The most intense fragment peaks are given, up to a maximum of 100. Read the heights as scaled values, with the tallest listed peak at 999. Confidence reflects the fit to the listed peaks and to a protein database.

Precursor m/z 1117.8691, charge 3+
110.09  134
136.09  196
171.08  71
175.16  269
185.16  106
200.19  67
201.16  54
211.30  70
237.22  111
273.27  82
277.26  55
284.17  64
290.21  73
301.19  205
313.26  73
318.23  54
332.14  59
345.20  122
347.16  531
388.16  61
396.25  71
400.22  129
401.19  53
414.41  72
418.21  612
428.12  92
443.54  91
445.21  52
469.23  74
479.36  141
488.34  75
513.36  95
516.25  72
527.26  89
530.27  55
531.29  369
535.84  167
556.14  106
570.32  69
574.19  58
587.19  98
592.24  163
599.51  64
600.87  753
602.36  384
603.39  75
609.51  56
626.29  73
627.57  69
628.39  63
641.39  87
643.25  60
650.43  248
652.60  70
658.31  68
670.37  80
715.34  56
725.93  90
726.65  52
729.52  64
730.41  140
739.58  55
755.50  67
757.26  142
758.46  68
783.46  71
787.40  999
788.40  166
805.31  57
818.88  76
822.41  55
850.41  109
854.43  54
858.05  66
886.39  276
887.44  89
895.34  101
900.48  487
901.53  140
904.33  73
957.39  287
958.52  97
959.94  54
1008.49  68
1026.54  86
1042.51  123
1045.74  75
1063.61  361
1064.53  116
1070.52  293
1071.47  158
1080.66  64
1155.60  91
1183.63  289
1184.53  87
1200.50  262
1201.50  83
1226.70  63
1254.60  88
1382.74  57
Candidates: {"AEDRDAVEALLAQYGLADC[Trioxidation]VHYLGQALAGDR": "90%"}
Modified residues: trioxidation on C19
Calculated mass: 3350.5837 Da
Intensity explained: 71%
Cleavages seen: 24 of 30
Observed mass: 3350.585 Da
Assignments: 110.09: imm H | 136.09: imm Y | 175.16: y1+ | 290.21: y2+ | 347.16: y3+ | 400.22: y4-H2O+ | 418.21: y4+ | 479.36: b9++ | 513.36: y5-H2O+ | 531.29: y5+ | 535.84: b10++ | 570.32: b5-NH3+ | 587.19: b5+ | 592.24: b11++ | 600.87: y11++ | 602.36: y6+ | 603.39: y6+ isotope | 650.43: y12++ | 658.31: b6+ | 725.93: y13++ | 730.41: y7+ | 757.26: b7+ | 758.46: b7+ isotope | 783.46: y14++ | 787.40: y8+ | 788.40: y8+ isotope | 818.88: y15++ | 886.39: b8+ | 887.44: b8+ isotope | 900.48: y9+ | 901.53: y9+ isotope | 957.39: b9+ | 958.52: b9+ isotope | 1042.51: a10+ | 1063.61: y10+ | 1064.53: y10+ isotope | 1070.52: b10+ | 1071.47: b10+ isotope | 1155.60: a11+ | 1183.63: b11+ | 1184.53: b11+ isotope | 1200.50: y11+ | 1201.50: y11+ isotope | 1254.60: b12+ | 1382.74: b13+

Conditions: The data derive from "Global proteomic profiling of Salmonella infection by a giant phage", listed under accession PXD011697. Recorded for this sample: organism: Salmonella enterica serovar Typhimurium; material: cells; medium: M9CA medium with glucose. The digest was prepared with trypsin. Instrument used: Orbitrap Fusion Lumos. Fragment masses are of low resolution, good to about 0.5 m/z.